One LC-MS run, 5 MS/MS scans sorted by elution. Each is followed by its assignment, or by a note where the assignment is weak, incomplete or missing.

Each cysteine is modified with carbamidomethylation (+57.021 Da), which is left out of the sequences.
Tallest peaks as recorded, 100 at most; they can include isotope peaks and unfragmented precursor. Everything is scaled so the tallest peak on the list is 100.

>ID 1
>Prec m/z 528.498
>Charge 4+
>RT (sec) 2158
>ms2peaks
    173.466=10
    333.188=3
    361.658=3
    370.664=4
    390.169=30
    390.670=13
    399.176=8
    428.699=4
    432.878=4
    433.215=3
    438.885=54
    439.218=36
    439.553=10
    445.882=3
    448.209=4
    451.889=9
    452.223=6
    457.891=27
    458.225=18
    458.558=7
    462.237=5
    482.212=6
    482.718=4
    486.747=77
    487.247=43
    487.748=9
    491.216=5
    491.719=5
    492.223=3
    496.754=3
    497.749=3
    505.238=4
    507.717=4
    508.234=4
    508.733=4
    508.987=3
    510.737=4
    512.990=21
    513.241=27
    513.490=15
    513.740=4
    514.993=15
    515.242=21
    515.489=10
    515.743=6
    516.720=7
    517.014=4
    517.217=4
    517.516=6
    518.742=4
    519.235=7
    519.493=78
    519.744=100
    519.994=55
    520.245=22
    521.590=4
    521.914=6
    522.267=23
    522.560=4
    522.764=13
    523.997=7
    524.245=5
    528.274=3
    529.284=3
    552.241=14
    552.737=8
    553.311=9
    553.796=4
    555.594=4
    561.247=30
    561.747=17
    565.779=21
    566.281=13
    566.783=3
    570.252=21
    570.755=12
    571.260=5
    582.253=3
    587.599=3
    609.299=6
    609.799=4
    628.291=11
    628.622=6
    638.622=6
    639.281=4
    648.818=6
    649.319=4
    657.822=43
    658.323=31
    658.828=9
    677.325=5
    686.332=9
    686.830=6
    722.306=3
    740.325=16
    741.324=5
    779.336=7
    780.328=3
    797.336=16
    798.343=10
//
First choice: unassigned

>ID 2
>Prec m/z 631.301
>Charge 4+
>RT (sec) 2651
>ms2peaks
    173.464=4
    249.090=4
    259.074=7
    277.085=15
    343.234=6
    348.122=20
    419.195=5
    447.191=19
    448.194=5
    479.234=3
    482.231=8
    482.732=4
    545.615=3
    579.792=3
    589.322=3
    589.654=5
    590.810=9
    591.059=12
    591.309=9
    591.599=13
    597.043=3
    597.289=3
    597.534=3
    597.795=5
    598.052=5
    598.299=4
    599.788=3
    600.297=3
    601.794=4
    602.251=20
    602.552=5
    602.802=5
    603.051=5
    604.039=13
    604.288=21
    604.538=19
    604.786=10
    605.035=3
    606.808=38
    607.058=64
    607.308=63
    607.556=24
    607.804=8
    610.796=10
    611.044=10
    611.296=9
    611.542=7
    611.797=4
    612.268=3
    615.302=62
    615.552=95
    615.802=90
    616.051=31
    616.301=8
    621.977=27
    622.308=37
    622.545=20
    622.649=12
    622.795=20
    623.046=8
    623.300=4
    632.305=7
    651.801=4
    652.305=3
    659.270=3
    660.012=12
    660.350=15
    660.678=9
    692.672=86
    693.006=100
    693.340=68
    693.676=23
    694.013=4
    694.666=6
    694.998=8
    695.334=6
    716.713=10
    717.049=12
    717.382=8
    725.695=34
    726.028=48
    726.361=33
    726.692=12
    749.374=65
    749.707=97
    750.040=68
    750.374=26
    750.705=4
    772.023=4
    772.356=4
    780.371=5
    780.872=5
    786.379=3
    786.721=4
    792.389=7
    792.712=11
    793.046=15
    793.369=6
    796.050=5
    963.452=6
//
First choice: unidentified

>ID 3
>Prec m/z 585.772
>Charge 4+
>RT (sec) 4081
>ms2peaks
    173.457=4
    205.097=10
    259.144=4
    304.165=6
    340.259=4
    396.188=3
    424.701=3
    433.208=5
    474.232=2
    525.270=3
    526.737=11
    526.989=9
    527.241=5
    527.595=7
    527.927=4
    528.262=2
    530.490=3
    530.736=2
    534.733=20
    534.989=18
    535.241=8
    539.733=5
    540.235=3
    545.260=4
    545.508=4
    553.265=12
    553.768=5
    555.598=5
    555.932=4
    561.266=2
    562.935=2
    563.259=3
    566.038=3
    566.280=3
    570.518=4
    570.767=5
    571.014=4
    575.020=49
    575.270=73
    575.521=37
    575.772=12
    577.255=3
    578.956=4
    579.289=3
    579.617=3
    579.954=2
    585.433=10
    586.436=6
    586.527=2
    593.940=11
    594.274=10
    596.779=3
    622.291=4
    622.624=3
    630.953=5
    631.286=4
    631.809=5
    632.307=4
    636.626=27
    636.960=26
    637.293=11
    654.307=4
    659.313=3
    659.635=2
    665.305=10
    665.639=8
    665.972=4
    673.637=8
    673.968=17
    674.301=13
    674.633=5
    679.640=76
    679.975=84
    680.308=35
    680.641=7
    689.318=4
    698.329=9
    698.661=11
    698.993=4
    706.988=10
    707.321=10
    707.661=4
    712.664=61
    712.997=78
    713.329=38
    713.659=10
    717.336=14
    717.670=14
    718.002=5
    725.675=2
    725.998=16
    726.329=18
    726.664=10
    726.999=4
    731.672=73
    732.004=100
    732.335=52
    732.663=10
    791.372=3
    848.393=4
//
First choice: no reliable match

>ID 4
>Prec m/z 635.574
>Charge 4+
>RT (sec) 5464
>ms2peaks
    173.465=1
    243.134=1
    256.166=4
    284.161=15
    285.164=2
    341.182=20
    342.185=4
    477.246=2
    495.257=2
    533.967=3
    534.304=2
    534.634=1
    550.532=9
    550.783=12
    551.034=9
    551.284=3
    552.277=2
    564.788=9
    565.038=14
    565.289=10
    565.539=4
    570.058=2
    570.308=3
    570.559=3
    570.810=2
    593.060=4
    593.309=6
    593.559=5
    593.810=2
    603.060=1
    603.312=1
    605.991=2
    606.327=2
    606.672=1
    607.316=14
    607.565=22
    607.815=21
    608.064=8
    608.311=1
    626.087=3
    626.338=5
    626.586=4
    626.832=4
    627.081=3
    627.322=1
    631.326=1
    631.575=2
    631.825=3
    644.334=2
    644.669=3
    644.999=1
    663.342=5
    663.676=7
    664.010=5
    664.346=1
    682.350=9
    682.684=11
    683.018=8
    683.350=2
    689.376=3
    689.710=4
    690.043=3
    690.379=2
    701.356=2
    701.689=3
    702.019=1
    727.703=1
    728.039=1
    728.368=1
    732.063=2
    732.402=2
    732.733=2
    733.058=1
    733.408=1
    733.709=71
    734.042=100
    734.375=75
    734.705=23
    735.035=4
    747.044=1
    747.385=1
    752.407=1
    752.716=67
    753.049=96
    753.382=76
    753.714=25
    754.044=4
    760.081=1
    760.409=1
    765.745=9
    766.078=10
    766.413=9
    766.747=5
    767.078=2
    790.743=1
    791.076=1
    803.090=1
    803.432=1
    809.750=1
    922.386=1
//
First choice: unassigned

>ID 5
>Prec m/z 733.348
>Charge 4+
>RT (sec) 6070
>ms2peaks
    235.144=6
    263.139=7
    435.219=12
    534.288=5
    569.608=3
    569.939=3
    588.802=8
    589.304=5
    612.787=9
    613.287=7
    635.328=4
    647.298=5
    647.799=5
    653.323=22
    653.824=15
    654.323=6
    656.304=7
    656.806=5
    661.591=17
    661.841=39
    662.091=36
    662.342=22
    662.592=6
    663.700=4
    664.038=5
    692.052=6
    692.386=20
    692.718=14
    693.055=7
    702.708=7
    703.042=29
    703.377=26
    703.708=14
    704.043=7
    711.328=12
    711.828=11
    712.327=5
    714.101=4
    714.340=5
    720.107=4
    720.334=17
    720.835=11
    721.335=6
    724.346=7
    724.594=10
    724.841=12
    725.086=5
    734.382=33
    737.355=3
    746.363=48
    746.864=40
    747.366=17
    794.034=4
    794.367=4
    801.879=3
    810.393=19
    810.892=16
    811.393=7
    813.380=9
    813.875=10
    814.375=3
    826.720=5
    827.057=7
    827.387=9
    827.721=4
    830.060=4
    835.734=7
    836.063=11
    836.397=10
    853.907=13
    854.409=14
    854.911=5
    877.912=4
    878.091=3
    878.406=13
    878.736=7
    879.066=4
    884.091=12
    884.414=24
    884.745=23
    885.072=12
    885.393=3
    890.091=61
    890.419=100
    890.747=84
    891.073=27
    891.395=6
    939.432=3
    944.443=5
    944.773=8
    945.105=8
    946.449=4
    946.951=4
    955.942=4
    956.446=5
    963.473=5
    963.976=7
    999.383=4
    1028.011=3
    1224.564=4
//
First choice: unassigned

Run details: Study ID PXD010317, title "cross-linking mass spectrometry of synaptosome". Species sampled: Mus musculus. Conditions of this sample: run type: fraction series; strain: C57BL/6; material: hippocampus; extract: synaptosome fraction; treatment: DSSO cross-linking; fraction: SCX fraction 17. The enzyme used for digestion was trypsin. Fragmentation by CID; spectra measured on LTQ Orbitrap Elite.